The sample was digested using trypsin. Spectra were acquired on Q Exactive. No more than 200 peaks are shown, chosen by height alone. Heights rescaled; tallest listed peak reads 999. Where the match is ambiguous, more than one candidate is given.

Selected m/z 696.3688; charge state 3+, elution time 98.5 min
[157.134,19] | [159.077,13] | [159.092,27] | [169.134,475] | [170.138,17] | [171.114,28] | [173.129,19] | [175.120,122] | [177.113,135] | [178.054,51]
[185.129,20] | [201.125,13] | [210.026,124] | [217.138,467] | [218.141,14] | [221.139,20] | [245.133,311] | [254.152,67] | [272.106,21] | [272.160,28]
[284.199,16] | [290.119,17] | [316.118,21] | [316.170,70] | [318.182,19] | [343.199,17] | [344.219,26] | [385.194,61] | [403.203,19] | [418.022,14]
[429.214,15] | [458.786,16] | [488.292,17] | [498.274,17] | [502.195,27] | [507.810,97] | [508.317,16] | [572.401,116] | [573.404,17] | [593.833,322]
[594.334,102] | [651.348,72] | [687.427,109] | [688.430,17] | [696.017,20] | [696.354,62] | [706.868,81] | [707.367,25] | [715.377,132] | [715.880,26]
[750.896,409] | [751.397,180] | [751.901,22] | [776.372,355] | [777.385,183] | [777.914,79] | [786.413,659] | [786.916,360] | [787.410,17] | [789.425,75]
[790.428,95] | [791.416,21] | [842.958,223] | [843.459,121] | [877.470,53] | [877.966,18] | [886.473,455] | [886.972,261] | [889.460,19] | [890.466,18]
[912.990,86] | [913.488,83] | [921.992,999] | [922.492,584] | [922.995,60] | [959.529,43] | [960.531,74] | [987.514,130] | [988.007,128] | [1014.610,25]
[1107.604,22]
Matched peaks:
175.120,y1
572.401,y4
687.427,y5
344.219,y5++
1014.610,y8
507.810,y8++
593.833,y10++
651.348,y11++
715.377,y12++
750.896,y13++
842.958,y15++
886.473,y16++
921.992,y17++
987.514,y18++
245.133,b2
316.170,b3
403.203,b4
706.868,y12-NH3++
877.470,y16-H2O++
912.990,y17-H2O++
385.194,b4-H2O
498.274,b5-H2O
217.138,a2
157.134,int. LA-CO
159.077,int. AS
173.129,int. SL-CO
185.129,int. LA
201.125,int. SL
254.152,int. ASL-H2O
272.106,int. MAS-H2O
272.160,int. ASL
290.119,int. MAS
343.199,int. ASLA
218.141,a2 isotope
508.317,y8++ isotope
573.404,y4 isotope
594.334,y10++ isotope
688.430,y5 isotope
707.367,y12-NH3++ isotope
715.880,y12++ isotope
751.397,y13++ isotope
751.901,y13++ 2nd isotope
843.459,y15++ isotope
877.966,y16-H2O++ isotope
886.972,y16++ isotope
913.488,y17-H2O++ isotope
922.492,y17++ isotope
922.995,y17++ 2nd isotope
988.007,y18++ isotope
Potential peptides:
1) LMASLAAQDGDVIDDKLRR 0.99
Chemical formula: C87H151N27O30S; Monoisotopic mass: 2086.0841 Da; Precursor error: +0.2 ppm; Share of listed intensity explained: 67%; Bonds covered: 12 of 18; Measured neutral mass: 2086.085 Da
Probable co-eluting peptide: VALFGLGGSGIATAR, charge 2, m/z 695.40; its peaks: b2 171.114, b3 284.199, b5 488.292, y9 789.425, y11 959.529